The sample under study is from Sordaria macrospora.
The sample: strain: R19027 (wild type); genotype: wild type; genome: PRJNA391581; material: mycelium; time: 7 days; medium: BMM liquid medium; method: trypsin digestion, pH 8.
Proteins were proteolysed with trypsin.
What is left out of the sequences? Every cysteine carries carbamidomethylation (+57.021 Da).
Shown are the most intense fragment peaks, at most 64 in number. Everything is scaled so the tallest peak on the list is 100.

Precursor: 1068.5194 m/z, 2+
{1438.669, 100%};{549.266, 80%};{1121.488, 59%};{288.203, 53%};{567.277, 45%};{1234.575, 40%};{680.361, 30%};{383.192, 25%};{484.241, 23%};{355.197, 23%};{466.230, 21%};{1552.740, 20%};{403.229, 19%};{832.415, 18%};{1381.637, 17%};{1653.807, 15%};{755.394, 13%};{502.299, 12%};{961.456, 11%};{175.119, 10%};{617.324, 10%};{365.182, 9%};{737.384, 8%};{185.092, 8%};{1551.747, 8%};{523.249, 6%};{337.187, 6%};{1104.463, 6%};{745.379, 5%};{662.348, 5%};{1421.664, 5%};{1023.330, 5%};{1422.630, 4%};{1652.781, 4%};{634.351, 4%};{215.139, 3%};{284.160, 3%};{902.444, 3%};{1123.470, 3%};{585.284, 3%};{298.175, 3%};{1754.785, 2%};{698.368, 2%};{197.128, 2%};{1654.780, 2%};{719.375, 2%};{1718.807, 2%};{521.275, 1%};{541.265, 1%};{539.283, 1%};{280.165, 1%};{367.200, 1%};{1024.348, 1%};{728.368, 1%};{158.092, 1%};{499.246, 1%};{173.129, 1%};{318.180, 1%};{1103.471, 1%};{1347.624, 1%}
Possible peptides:
  (pyro)-QASLTTIGFICESQDVDLR: almost certain
Molecular formula: C91H146N24O33S
Calculated mass: 2135.0205 Da
Bonds covered: 15 of 18
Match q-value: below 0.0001
Protein match: Importin-95 (SMACR_05454, A0A8S8ZI08)
Species: Sordaria macrospora
Measured neutral mass: 2135.024 Da
Matched peaks: {"y1-17": 158.092, "y1": 175.119, "int(LT-18)": 197.128, "int(LT)": 215.139, "y2": 288.203, "int(IGF)": 318.180, "a4": 355.197, "b4-18": 365.182, "b4": 383.192, "y3": 403.229, "b5-18": 466.230, "b5": 484.241, "y4": 502.299, "b6-18": 567.277, "b6": 585.284, "y5": 617.324, "b7-18": 680.361, "b7": 698.368, "b8-18": 737.384, "y6": 745.379, "b8": 755.394, "y7": 832.415, "y8": 961.456, "y9-18": 1103.471, "y9-17": 1104.463, "y9": 1121.488, "y10": 1234.575, "y11": 1381.637, "y12": 1438.669, "y13": 1551.747, "y14": 1652.781}